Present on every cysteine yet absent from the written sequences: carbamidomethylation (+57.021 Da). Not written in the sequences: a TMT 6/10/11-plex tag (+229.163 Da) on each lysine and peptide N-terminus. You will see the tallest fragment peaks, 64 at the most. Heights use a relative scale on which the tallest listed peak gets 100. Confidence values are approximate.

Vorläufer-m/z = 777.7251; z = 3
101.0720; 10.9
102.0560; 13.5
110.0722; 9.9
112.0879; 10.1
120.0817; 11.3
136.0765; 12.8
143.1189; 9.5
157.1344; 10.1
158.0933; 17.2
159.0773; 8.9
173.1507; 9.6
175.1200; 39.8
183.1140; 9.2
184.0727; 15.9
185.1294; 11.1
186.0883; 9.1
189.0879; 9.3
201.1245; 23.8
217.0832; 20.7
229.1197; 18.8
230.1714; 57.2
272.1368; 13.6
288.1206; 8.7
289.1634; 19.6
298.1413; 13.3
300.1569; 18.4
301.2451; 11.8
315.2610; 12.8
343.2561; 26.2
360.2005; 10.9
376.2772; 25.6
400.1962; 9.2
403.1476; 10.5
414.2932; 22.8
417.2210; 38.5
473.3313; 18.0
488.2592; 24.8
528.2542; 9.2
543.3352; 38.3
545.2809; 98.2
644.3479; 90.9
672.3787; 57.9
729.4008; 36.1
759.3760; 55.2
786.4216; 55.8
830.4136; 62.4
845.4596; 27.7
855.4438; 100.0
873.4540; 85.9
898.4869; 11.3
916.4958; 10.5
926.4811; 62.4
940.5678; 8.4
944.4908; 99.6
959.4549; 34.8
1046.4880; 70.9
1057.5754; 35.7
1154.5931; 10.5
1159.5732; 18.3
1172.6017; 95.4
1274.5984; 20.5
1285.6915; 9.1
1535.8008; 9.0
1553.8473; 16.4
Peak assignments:
b7-H2O+	855.4438
b8+	944.4908
y7+	545.2809
b10+	1172.6017
y8+	644.3479
b7+	873.4540
y12+	1046.4880
y10+	830.4136
b8-H2O+	926.4811
b4+	672.3787
cleaved tag	230.1714
b6+	786.4216
y9+	759.3760
y1+	175.1200
y5+	417.2210
b3+	543.3352
b5+	729.4008
b9+	1057.5754
y11+	959.4549
a7+	845.4596
b1+	343.2561
y6+	488.2592
int. LS	201.1245
b2+	414.2932
int. SE	217.0832
y14+	1274.5984
y3+	289.1634
int. LD	229.1197
int. ALD	300.1569
y13+	1159.5732
y1-NH3+	158.0933
y3-NH3+	272.1368
E immonium	102.0560
a1+	315.2610
int. AL	185.1294
y4+	360.2005
b10-H2O+	1154.5931
a8+	916.4958
int. SEAD	403.1476
R-NH3 immonium	112.0879
int. AL-CO	157.1344
int. SE-CO	189.0879
y7-NH3+	528.2542
y5-NH3+	400.1962
int. LS-H2O	183.1140
int. GAG	186.0883
b11+	1285.6915
int. SA	159.0773
int. SEA	288.1206
Putative peptide: IAEEGGSALDLSEADVGAGAGGR
Probability: 0.99
Runners-up: none
PTMs: only the fixed ones | Calculated monoisotopic mass: 2330.1553 Da | Share of listed intensity explained: 90% | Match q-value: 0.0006 | Protein match: Phosphogluconate dehydratase (edd1, Q0KCF2) | Protein positions: 598-620 | Observed mass: 2330.153 Da

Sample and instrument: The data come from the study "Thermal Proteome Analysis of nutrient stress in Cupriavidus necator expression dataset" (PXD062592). Sample species: Cupriavidus necator H16. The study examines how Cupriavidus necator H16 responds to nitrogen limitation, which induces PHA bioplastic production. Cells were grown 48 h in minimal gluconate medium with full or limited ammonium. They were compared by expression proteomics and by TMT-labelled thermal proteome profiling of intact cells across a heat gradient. The sample: strain: H16; material: cells. Peptides were produced with trypsin as the protease. The data come from Q Exactive. Charge deconvolution was applied to those fragments whose charge was readable.